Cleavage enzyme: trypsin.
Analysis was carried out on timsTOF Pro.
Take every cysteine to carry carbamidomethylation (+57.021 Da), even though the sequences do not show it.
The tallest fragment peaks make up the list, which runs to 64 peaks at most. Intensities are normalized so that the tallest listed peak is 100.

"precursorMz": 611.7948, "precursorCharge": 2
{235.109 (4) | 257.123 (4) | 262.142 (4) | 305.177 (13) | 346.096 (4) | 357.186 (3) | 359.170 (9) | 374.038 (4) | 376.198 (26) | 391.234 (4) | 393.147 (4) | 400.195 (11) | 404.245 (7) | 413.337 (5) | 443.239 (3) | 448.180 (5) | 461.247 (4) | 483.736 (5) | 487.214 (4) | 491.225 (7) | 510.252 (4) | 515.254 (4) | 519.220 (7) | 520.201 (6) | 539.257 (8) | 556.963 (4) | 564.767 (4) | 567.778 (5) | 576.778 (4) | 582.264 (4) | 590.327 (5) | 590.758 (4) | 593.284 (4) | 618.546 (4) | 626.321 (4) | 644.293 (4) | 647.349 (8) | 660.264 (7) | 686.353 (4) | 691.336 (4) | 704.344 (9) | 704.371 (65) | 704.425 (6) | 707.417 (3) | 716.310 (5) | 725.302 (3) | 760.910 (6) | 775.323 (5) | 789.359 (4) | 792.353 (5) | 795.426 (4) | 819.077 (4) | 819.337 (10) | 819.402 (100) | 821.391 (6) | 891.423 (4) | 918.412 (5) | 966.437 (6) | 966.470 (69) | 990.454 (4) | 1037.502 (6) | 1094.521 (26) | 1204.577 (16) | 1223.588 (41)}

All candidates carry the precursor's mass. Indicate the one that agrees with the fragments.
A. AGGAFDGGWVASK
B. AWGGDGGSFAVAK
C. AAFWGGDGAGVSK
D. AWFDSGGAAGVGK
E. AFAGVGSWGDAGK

A
The number of matched b and y ions is 14 for A, 0 for B, 0 for C, 0 for D and 0 for E.

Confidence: 0.99
Fragment ions: {"257.123": "b4", "305.177": "y3", "400.195": "internal GGWV", "404.245": "y4", "483.736": "y9 2+", "491.225": "a6", "510.252": "y10-H2O 2+", "519.220": "b6", "539.257": "y11-NH3 2+", "590.327": "y5", "647.349": "y6", "686.353": "y7-H2O", "704.371": "y7", "819.337": "b9", "819.402": "y8", "918.412": "b10", "966.470": "y9", "1037.502": "y10", "1094.521": "y11"}